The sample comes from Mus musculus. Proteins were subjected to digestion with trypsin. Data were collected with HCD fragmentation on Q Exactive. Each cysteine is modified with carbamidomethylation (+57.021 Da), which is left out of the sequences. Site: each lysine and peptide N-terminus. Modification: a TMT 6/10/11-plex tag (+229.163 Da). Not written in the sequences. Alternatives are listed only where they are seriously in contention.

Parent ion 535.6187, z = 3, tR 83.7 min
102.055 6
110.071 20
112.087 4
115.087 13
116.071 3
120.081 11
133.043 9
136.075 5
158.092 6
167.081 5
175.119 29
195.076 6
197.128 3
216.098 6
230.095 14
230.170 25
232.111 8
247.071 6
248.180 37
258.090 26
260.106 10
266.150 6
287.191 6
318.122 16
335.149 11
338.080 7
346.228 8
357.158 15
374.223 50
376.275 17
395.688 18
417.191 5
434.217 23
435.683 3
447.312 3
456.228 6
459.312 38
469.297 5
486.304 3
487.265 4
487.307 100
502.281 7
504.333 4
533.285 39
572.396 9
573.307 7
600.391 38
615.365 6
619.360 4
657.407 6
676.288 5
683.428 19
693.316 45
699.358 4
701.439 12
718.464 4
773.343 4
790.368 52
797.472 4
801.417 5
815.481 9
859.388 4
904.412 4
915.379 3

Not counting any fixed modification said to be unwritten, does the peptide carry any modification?
No, there is none to report.

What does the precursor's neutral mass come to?
Subtract 1.00728 from the m/z and multiply the result by 3: 1603.834 Da.

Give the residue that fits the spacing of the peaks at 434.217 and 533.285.
Gap 99.068: valine (V), residue mass 99.068.

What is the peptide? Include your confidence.
  GSIITNPCVVCR (confident)

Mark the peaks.
112.087 (imm R-NH3), 133.043 (imm C(cam)), 158.092 (y1-NH3), 175.119 (y1), 216.098 (int TN), 230.095 (int PC-CO), 230.170 (intact tag), 232.111 (int CV-CO), 258.090 (int PC), 260.106 (int CV), 287.191 (b1), 318.122 (y2-NH3), 335.149 (y2), 346.228 (a2), 357.158 (int PCV), 374.223 (b2), 395.688 (y6++), 417.191 (y3-NH3), 434.217 (y3), 456.228 (int PCVV), 459.312 (a3), 469.297 (b3-H2O), 487.307 (b3), 533.285 (y4), 572.396 (a4), 600.391 (b4), 676.288 (y5-NH3), 683.428 (b5-H2O), 693.316 (y5), 701.439 (b5), 773.343 (y6-NH3), 790.368 (y6), 797.472 (b6-H2O), 815.481 (b6), 904.412 (y7)

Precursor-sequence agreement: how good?
The calculated m/z is 535.6199, so the error is -2.1 ppm.

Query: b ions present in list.
b1, b2, b3, b4, b5 and b6.

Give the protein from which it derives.
DnaJ homolog subfamily A member 3, mitochondrial (Dnaja3, Q99M87), residues 282 to 293.